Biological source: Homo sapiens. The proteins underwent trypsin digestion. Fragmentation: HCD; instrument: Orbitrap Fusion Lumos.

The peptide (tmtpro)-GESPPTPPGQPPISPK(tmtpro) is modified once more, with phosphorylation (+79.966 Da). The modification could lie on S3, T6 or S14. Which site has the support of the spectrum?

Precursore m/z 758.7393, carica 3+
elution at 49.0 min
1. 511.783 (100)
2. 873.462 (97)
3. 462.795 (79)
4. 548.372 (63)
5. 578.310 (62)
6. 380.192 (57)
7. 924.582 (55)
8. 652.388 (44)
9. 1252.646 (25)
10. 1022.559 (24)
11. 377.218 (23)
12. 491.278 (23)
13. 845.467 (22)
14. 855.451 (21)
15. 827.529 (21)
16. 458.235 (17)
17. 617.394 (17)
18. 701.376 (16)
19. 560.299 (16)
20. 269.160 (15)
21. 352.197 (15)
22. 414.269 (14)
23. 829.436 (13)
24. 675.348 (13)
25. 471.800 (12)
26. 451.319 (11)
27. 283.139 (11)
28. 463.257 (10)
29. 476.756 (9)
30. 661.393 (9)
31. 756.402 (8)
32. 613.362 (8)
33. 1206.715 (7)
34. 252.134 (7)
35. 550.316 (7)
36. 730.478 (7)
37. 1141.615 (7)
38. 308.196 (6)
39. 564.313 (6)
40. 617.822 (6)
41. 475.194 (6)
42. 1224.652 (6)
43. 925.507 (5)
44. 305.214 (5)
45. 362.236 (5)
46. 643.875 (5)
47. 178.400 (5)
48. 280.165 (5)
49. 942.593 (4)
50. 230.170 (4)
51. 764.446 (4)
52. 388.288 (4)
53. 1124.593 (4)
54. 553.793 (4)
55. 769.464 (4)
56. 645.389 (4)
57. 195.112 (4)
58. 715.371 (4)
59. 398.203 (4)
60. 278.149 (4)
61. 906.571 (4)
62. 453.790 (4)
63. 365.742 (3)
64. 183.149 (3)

Localized to S14: (tmtpro)-GESPPTPPGQPPIS(ph)PK(tmtpro). Ion(s) y6 2+ at 511.783, b6 at 873.462 and b10 at 1252.646: match for S14, no match for T6. S14, not S3, is consistent with y6 2+ at 511.783, b3 at 578.310 and b6 at 873.462.

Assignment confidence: near certain, 99%
Fragment assignments:
internal PP	195.11
internal PPG	252.13
internal PGQ	283.14
cleaved tag	305.21
internal PPI	308.20
b1	362.24
y4-H3PO4 2+	365.74
internal PPGQ	380.19
y5-H3PO4 2+	414.27
y1	451.32
y6-H3PO4 2+	462.80
y5 2+	463.26
internal PPIS(ph)	475.19
b2	491.28
y6 2+	511.78
y2	548.37
a3	550.32
b3-H2O	560.30
b3	578.31
y3-H3PO4	617.39
y10-H3PO4 2+	652.39
y10 2+	701.38
y3	715.37
y4-H3PO4	730.48
y5-H3PO4	827.53
a6	845.47
b6-H2O	855.45
b6	873.46
y6-H3PO4	924.58
y5	925.51
y6	1022.56
b9	1124.59
y9-H3PO4	1206.72
a10	1224.65
b10	1252.65